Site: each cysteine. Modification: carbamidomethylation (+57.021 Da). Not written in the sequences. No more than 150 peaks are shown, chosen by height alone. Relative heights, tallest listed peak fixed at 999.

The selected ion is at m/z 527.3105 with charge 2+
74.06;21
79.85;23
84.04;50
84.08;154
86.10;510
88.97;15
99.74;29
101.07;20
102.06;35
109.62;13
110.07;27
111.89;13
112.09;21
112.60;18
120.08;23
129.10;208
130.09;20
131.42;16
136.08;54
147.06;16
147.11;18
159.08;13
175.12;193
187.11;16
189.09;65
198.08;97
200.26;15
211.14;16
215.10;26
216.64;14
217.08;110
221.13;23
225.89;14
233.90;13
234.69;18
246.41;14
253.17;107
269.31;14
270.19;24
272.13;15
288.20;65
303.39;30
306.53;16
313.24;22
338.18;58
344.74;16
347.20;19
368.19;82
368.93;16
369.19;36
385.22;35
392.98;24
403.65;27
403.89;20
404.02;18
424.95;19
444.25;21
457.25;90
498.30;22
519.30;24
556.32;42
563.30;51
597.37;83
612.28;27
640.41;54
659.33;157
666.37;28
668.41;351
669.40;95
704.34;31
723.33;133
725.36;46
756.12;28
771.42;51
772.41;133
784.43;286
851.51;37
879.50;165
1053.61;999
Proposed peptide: LRDLVAPNR (secure)
Precursor error: -2.5 ppm
Share of listed intensity explained: 58%
Bond coverage: 6 of 8
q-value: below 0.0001
Order taken from the database: L1-R2, P7-N8
Interpreted peaks: {"175.12": "y1", "457.25": "y4", "556.32": "y5", "784.43": "y7", "270.19": "b2", "385.22": "b3", "498.30": "b4", "597.37": "b5", "668.41": "b6", "879.50": "b8", "272.13": "y2-NH3", "369.19": "y3-NH3", "253.17": "b2-NH3", "368.19": "b3-NH3", "640.41": "a6", "851.51": "a8", "1053.61": "parent", "86.10": "imm L/I", "112.09": "imm R-NH3", "669.40": "b6 isotope"}

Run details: Species: Schistosoma mansoni. The enzyme used for digestion was trypsin. What were the spectra measured on? Q Exactive HF.